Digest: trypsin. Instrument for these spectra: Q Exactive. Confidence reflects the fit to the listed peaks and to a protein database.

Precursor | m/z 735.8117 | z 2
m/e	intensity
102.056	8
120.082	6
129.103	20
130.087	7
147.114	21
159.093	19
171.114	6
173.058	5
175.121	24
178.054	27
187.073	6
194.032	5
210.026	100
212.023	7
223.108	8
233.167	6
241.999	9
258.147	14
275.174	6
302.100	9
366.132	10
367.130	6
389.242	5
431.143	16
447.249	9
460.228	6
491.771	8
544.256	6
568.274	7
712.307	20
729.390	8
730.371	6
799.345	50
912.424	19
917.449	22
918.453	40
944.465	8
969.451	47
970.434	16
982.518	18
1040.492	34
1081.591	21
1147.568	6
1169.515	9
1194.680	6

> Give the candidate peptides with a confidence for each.
N(+0.98)GEEAGLSGSFMDR
Probability correct: 98%
Not ruled out: none

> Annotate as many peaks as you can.
imm. E at 102.056 | imm. F at 120.082 | b2 at 173.058 | y1 at 175.121 | int GLS at 258.147 | b3 at 302.100 | b4 at 431.143 | y6 at 712.307 | y7 at 799.345 | y8 at 912.424 | y9 at 969.451 | y10 at 1040.492 | y11 at 1169.515

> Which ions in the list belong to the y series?
y1, y6, y7, y8, y9, y10 and y11.

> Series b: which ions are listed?
b2, b3 and b4.

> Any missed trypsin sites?
The peptide contains none.

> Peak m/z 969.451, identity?
The peak at m/z 969.451 is the ion y9, which here means the last 9 residues (GLSGSFMDR), charge 1+.